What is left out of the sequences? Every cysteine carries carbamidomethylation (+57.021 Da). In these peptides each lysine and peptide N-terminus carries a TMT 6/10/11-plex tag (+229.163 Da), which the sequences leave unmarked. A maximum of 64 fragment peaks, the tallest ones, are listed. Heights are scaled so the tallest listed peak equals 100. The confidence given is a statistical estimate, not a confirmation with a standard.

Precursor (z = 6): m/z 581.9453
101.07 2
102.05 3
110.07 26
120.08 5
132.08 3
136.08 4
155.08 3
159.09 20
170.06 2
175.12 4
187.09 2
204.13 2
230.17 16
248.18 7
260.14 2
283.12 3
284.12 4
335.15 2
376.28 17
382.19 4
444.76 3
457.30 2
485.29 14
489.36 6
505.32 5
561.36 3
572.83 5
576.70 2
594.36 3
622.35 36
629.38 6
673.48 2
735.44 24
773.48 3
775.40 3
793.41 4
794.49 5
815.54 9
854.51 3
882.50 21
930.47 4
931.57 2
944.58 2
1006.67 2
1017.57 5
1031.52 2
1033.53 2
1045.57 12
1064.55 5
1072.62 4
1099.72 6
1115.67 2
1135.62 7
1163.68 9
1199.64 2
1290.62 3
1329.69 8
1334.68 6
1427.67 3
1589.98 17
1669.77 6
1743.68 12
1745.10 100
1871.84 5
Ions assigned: [(376.28, "y1"), (505.32, "y2"), (793.41, "y4"), (930.47, "y5"), (1031.52, "y6"), (1290.62, "y8"), (1427.67, "y9"), (1669.77, "y12"), (1871.84, "y14"), (485.29, "b3"), (622.35, "b4"), (735.44, "b5"), (882.50, "b6"), (1045.57, "b7"), (1199.64, "b9"), (775.40, "y4-H2O"), (457.30, "a3"), (594.36, "a4"), (854.51, "a6"), (1017.57, "a7"), (155.08, "internal PG"), (284.12, "internal PGE"), (101.07, "imm. Q"), (102.05, "imm. E"), (110.07, "imm. H"), (120.08, "imm. F"), (136.08, "imm. Y"), (159.09, "imm. W"), (230.17, "intact tag")]
Candidate sequences:
* SPAHLFYPGETWSDAGNHCVTHQCEK - 99%
Mods: only the fixed ones; Molecular formula: C147[13C]8H226N40[15N]2O46S2; Calculated mass: 3485.6287 Da; Mass error: -0.2 ppm; Intensity explained: 49%; Bond coverage: 15 of 25; From protein: Mucin-5AC (MUC5AC, P98088); Position in protein: 5459-5484; Taxon: Homo sapiens; Precursor neutral mass: 3485.628 Da; Order not shown by the fragments: S1-A3, P8-G9, E10-W12, S13-D14, A15-N17, C19-V20, Q23-C24

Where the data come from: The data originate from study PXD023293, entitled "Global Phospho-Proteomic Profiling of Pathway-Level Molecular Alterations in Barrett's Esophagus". Organism: Homo sapiens. Experimental condition: material: esophageal biopsy; multiplexed: Barrett's esophagus, paired adjacent normal and non-Barrett's control biopsies. The enzyme used for digestion was trypsin. Measurements were performed with Q Exactive HF-X as the instrument. Processing: isotope clusters collapsed and converted to charge 1; other peaks left as measured.